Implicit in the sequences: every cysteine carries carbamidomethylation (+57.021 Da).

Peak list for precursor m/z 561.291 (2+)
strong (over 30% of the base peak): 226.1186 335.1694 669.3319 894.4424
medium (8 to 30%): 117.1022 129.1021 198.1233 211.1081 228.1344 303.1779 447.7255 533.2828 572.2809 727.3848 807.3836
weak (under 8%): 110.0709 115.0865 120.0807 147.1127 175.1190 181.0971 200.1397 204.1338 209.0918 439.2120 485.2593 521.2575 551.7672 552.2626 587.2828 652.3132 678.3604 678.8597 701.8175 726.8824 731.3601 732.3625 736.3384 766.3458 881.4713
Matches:
* VQPQPPGDAGR, 99%
Molecular formula: C47H76N16O16; Intensity explained: 68%; Cleavages seen: 5 of 10; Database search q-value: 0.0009; Protein: Polycystin-2 (Pkd2, O35245); Observed mass: 1120.567 Da
Peak annotations: 669.3319 y7, 894.4424 y9, 226.1186 QP internal, 335.1694 y7++, 228.1344 b2, 447.7255 y9++, 198.1233 QP-CO internal, 211.1081 b2-NH3, 303.1779 y3, 572.2809 y6, 200.1397 a2, 439.2120 y9-NH3++, 175.1190 y1

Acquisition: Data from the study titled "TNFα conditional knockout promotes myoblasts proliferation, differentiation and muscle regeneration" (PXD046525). Sample: Mus musculus. Conditions of this sample: material: primary myoblasts; genotype: floxed control (Tnf flox); time: 2 days differentiation; extract: cytoplasmic protein fraction. Enzymatic digestion was performed using trypsin. Fragment spectra were generated by HCD and measured on Orbitrap Exploris 480.